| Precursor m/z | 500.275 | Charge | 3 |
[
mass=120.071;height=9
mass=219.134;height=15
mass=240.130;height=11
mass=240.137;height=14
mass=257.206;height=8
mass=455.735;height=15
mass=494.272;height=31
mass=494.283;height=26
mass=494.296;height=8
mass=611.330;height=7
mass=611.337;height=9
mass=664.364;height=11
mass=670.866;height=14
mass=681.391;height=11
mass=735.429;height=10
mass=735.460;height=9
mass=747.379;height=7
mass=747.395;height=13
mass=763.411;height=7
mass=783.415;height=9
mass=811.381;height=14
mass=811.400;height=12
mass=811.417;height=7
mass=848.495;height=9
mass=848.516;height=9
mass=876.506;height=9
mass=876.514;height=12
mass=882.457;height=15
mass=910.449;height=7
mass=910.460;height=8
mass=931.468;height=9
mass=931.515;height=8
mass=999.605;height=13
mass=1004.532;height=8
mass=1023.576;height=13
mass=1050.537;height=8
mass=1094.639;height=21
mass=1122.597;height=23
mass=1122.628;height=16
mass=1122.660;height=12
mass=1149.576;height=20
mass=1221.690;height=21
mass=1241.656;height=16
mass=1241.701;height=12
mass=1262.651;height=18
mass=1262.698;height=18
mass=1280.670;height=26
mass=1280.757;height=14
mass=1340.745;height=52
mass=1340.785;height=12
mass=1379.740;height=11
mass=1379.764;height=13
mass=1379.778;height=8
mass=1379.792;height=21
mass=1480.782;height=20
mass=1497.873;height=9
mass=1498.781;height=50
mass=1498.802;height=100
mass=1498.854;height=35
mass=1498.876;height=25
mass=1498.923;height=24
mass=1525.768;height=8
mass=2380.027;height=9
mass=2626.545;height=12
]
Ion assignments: 219.134 -> y2, 1094.639 -> y10, 1241.656 -> y11, 1340.745 -> y12, 670.866 -> y12²⁺, 931.468 -> b9, 1280.670 -> b12, 1379.740 -> b13, 240.137 -> b3-H2O, 1004.532 -> b10-CH4SO, 1149.576 -> b11-H2O, 1262.651 -> b12-H2O, 494.272 -> parent-H2O³⁺, 1498.802 -> parent
Best match: GTVM[+15.9949]GAEIRHVLVT
Chance of being right: 0.90
PTMs: oxidation on M4
Calculated mass: 1497.7973 Da
Protein's organism: Homo sapiens

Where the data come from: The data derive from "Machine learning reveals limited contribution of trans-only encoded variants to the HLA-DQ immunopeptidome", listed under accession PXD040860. Species: Homo sapiens. The sample: run type: fraction series; strain: IHW09090; material: HLA-homozygous B lymphoblastoid cells; medium: RPMI with 15% fetal bovine serum and sodium pyruvate; extract: HLA-DQ-bound peptides (SPVL3 antibody affinity eluate); fraction: RP-HPLC fraction 22. Digestion protocol: none (no protease). Data acquired on TripleTOF 5600.